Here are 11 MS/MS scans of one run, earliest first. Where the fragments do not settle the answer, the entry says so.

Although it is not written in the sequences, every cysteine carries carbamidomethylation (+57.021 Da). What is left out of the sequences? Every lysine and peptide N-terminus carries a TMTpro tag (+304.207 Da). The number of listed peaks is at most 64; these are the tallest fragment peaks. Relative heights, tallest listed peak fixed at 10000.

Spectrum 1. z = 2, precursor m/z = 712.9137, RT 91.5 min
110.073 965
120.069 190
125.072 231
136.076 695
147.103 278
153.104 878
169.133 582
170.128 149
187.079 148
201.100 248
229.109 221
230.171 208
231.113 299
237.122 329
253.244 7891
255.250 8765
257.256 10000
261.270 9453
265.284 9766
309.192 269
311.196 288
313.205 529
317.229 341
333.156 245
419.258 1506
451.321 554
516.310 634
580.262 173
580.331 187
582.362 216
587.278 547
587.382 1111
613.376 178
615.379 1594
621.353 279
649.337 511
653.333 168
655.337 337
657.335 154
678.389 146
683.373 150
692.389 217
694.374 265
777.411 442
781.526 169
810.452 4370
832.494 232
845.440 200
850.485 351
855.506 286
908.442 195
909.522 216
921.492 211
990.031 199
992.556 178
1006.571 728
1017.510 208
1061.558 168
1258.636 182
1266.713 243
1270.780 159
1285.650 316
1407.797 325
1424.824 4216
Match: NPVPMMK
P(correct): 65%
Measured neutral mass: 1423.813 Da
Annotation:
419.258,b(1)
451.321,y(1)
516.310,b(2)
582.362,y(2)
587.382,a(3)
615.379,b(3)
810.452,y(4)
909.522,y(5)
1006.571,y(6)
1424.824,p

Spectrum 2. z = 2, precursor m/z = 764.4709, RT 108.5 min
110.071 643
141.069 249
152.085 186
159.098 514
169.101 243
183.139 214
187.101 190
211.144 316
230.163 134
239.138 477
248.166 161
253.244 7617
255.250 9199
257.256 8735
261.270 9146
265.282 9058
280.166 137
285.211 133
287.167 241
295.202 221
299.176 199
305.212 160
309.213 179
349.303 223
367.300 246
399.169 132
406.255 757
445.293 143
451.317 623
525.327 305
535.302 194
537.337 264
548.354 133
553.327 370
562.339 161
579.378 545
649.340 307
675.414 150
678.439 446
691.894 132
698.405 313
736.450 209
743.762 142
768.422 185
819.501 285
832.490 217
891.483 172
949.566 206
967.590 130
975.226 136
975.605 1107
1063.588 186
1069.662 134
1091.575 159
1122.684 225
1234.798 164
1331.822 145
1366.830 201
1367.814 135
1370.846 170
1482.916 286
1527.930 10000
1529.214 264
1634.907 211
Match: TFPLSVQK
P(correct): 65%
Measured neutral mass: 1526.927 Da
Annotation:
305.212,tag ion
406.255,b(1)
451.317,y(1)
525.327,a(2)
553.327,b(2)
562.339,y(2)-NH3
579.378,y(2)
678.439,y(3)
832.490,b(5)-H2O
949.566,b(6)
975.605,y(6)
1122.684,y(7)
1527.930,p

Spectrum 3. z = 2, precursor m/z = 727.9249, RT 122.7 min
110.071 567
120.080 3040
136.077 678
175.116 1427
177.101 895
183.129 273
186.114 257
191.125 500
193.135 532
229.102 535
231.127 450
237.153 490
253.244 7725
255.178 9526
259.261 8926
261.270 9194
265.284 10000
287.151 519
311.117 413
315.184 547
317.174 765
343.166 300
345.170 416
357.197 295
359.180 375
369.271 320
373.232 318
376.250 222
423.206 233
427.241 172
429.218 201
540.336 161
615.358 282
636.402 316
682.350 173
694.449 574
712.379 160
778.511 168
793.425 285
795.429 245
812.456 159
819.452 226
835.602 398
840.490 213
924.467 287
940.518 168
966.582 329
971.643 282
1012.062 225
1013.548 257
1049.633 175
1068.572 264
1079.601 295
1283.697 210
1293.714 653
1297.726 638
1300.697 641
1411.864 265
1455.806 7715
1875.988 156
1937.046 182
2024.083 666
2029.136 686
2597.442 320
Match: AFIGFGGNVIR
P(correct): 45%
Measured neutral mass: 1453.835 Da
Annotation:
120.080,imm F
175.116,y(1)
376.250,b(1)
615.358,y(6)
636.402,b(3)
819.452,y(8)
840.490,b(5)
1068.572,b(8)
1079.601,y(10)

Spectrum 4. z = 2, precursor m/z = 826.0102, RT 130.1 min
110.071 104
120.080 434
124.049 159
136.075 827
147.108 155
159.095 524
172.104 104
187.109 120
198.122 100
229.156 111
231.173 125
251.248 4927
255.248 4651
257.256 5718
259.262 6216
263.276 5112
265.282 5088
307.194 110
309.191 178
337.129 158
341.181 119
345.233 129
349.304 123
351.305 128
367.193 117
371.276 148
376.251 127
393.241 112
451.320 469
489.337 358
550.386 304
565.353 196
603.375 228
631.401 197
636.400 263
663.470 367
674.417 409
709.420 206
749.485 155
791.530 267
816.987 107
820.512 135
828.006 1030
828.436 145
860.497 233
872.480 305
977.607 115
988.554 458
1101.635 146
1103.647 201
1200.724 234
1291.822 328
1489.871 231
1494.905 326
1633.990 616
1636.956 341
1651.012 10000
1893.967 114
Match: ALNAWQLVK
P(correct): 90%
Intensity explained: 25% | Backbone bonds with an ion: 8 of 8 | Species: Cricetulus griseus | Measured neutral mass: 1650.006 Da | Termini: one end was not made by the enzyme
Annotation:
376.251,b(1)
451.320,y(1)
489.337,b(2)
550.386,y(2)
603.375,b(3)
663.470,y(3)
674.417,b(4)
791.530,y(4)
860.497,b(5)
977.607,y(5)
988.554,b(6)
1101.635,b(7)
1651.012,p

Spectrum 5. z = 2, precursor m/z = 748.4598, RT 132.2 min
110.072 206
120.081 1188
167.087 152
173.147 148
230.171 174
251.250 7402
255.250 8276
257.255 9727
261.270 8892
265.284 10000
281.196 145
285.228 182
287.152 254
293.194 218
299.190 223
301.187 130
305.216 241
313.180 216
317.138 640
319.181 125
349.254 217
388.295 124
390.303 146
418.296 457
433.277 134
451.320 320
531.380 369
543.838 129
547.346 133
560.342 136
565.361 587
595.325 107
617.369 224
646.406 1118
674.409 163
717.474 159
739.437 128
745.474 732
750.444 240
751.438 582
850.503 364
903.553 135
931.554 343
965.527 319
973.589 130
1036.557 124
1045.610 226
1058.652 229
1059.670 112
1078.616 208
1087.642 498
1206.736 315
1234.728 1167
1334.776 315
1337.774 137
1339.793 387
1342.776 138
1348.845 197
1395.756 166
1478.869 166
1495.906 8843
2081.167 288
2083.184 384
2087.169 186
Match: LLDVWNK
P(correct): 85%
Intensity explained: 21% | Backbone bonds with an ion: 6 of 6 | Measured neutral mass: 1494.905 Da | Termini: one end was not made by the enzyme
Annotation:
390.303,a(1)
418.296,b(1)
451.320,y(1)
531.380,b(2)
547.346,y(2)-H2O
565.361,y(2)
646.406,b(3)
717.474,a(4)
745.474,b(4)
751.438,y(3)
850.503,y(4)
903.553,a(5)
931.554,b(5)
965.527,y(5)
1078.616,y(6)
1495.906,p

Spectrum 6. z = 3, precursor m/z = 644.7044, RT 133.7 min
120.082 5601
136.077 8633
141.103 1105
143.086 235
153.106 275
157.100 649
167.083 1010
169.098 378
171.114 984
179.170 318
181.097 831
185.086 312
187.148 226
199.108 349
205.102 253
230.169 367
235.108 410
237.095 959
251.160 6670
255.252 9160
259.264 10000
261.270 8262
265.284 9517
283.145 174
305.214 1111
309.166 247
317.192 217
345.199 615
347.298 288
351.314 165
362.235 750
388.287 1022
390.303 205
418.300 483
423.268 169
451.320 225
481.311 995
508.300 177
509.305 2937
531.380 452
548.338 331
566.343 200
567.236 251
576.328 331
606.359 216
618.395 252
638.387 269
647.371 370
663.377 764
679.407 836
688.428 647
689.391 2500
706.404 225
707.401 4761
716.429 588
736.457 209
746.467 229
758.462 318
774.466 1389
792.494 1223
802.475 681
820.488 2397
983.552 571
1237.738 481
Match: GFPTIYFS[Dehydrated]PANK
P(correct): 85%
Intensity explained: 35% | Backbone bonds with an ion: 8 of 11 | Measured neutral mass: 1931.091 Da
Annotation:
120.082,imm F
136.077,imm Y
305.214,tag ion
362.235,b(1)
451.320,y(1)
481.311,a(2)
509.305,b(2)
548.338,y(2)-NH3
606.359,b(3)
679.407,a(4)
689.391,b(4)-H2O
707.401,b(4)
716.429,y(4)-NH3
792.494,a(5)
802.475,y(5)
820.488,b(5)
983.552,b(6)

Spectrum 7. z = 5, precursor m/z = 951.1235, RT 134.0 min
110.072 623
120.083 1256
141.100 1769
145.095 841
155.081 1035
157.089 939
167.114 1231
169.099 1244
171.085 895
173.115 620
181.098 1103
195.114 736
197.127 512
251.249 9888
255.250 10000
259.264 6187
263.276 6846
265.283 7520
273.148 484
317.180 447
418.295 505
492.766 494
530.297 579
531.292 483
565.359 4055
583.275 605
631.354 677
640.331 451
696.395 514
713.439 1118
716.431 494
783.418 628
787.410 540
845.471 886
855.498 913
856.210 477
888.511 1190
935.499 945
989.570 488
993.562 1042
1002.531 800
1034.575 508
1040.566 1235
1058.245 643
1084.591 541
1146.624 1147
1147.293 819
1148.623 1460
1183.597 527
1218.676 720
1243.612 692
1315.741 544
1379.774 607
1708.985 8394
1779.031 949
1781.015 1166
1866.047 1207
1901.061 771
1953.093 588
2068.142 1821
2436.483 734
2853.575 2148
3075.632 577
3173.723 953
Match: IFPPETSAPAPPAPPPSVTSAPTAVNSSAPADKPLSN[Ammonia-loss]M[Oxidation]K
P(correct): 35%
Measured neutral mass: 4750.581 Da
Annotation:
120.083,imm F
418.295,b(1)
565.359,b(2)
845.471,y(10)-H2O++
888.511,b(5)
989.570,b(6)
1315.741,b(10)
1779.031,y(11)
1866.047,y(12)
1953.093,y(13)

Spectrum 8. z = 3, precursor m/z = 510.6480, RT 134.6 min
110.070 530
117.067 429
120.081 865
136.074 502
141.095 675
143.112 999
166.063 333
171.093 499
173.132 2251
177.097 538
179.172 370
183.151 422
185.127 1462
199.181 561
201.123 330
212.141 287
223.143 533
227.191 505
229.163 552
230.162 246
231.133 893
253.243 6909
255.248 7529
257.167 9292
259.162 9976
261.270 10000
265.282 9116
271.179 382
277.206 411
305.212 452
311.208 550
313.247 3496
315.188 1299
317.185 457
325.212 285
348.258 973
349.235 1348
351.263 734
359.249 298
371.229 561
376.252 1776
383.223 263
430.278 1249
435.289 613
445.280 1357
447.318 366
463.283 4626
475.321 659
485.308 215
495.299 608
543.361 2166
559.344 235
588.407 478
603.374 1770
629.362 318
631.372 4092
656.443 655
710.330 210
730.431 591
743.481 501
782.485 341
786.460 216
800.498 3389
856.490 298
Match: ASPAVGSILAAIR
P(correct): 99%
Intensity explained: 25% | Backbone bonds with an ion: 8 of 12 | Measured neutral mass: 1528.922 Da | Termini: one end was not made by the enzyme
Annotation:
271.179,y(2)-NH3
305.212,tag ion
348.258,a(1)
371.229,GSIL internal
376.252,b(1)
430.278,y(4)
435.289,a(2)
445.280,b(2)-H2O
463.283,b(2)
543.361,y(5)
603.374,a(4)
631.372,b(4)
656.443,y(6)
730.431,b(5)
743.481,y(7)
782.485,y(8)-H2O
800.498,y(8)
856.490,b(7)-H2O

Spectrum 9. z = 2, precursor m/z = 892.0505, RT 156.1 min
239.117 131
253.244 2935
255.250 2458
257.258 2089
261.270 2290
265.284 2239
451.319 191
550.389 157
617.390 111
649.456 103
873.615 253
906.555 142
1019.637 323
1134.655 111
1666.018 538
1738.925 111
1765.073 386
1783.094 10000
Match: ALQFLEQVKV
P(correct): 90%
Intensity explained: 47% | Backbone bonds with an ion: 6 of 9 | Measured neutral mass: 1782.086 Da | Termini: one end was not made by the enzyme
Annotation:
550.389,y(2)
617.390,b(3)
649.456,y(3)
906.555,y(5)
1019.637,y(6)
1134.655,b(7)
1666.018,b(9)
1783.094,p

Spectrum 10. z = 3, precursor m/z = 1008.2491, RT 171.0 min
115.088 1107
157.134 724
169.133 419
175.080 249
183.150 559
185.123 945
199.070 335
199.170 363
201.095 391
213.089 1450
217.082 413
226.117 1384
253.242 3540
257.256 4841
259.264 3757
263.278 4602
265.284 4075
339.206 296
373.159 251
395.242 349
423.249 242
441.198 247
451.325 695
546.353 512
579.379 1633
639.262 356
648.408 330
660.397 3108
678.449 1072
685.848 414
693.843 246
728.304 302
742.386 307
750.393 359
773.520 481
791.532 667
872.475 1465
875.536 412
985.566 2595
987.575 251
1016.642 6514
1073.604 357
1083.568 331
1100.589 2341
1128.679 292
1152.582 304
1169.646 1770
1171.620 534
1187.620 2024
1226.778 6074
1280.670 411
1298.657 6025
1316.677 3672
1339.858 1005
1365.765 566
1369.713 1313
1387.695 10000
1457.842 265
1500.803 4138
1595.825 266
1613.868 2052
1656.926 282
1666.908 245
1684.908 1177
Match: unassigned
Measured neutral mass: 3021.725 Da

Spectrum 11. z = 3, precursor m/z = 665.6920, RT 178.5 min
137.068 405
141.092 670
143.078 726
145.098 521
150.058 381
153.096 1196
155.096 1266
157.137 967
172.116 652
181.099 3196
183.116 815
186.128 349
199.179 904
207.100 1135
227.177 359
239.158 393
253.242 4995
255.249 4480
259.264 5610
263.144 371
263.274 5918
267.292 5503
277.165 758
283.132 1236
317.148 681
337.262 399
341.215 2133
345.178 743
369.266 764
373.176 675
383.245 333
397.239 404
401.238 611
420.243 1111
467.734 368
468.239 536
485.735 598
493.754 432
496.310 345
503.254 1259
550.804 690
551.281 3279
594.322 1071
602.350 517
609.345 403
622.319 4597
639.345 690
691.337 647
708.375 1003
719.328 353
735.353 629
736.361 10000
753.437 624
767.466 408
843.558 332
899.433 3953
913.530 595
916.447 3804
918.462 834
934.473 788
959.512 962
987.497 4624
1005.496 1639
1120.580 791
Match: DMANPTALLLSAVMML
P(correct): 90%
Intensity explained: 33% | Backbone bonds with an ion: 7 of 15 | Measured neutral mass: 1994.054 Da | Termini: one end was not made by the enzyme
Annotation:
263.144,y(2)
420.243,b(1)
496.310,PTALL internal
551.281,b(2)
594.322,a(3)
622.319,b(3)
719.328,b(4)-NH3
736.361,b(4)
916.447,b(6)-H2O
934.473,b(6)
987.497,b(7)-H2O
1005.496,b(7)

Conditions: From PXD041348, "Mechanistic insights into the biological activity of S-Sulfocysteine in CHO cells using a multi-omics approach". The sample comes from Cricetulus griseus. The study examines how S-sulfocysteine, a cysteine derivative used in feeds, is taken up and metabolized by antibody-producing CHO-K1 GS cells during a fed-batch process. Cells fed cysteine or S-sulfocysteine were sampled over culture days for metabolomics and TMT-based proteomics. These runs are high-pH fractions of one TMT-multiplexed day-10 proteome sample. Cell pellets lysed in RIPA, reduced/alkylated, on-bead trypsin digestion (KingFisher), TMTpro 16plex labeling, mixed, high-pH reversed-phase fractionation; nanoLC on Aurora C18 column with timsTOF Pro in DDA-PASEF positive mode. Recorded for this sample: run type: fraction series; strain: CHO-K1 GS; material: cells; extract: tryptic peptides, high pH reversed-phase fraction; fraction: fraction 4. The proteins had been digested by trypsin. The measurements were made on timsTOF Pro.